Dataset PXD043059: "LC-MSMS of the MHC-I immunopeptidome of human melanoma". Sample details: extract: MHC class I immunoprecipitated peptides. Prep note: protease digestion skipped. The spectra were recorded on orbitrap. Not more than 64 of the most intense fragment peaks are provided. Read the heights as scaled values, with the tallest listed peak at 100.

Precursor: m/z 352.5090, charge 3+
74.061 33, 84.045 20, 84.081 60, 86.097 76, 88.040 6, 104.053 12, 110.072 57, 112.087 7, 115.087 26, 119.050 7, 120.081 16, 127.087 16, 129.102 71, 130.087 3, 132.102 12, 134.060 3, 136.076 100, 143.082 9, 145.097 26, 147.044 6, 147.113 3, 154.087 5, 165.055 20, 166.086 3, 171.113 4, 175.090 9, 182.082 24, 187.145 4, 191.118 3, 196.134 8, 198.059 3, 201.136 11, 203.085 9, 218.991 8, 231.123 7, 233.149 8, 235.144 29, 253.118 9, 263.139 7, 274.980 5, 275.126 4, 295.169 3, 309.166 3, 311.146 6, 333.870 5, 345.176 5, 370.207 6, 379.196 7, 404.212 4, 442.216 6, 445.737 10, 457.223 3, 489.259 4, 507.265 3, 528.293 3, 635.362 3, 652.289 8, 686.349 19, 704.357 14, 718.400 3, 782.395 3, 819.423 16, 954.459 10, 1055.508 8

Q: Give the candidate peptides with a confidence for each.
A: AAMM(ox)KHHTL [probable] or AAM(ox)MKHHTL [unlikely]
Positional isomers that this scan does not fully resolve.

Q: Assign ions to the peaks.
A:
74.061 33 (Imm-T), 84.045 20 (?), 84.081 60 (Imm-K-NH3), 86.097 76 (Imm-L/I), 88.040 6 (?), 104.053 12 (Imm-M), 110.072 57 (Imm-H), 112.087 7 (?), 115.087 26 (a2), 119.050 7 (?), 120.081 16 (?), 127.087 16 (?), 129.102 71 (?), 130.087 3 (?), 132.102 12 (y1), 134.060 3 (?), 136.076 100 (?), 143.082 9 (b2), 145.097 26 (?), 147.044 6 (?), 147.113 3 (?), 154.087 5 (?), 165.055 20 (?), 166.086 3 (?), 171.113 4 (?), 175.090 9 (?), 182.082 24 (?), 187.145 4 (?), 191.118 3 (?), 196.134 8 (?), 198.059 3 (?), 201.136 11 (?), 203.085 9 (?), 218.991 8 (?), 231.123 7 (?), 233.149 8 (y2), 235.144 29 (?), 253.118 9 (?), 263.139 7 (?), 274.980 5 (?), 275.126 4 (b5++), 295.169 3 (?), 309.166 3 (?), 311.146 6 (?), 333.870 5 (?), 345.176 5 (?), 370.207 6 (y3), 379.196 7 (?), 404.212 4 (?), 442.216 6 (?), 445.737 10 (?), 457.223 3 (y7++), 489.259 4 (y4-H2O), 507.265 3 (y4), 528.293 3 (?), 635.362 3 (y5), 652.289 8 (?), 686.349 19 (?), 704.357 14 (?), 718.400 3 (y6-CH4SO), 782.395 3 (y6), 819.423 16 (?), 954.459 10 (?), 1055.508 8 (precursor)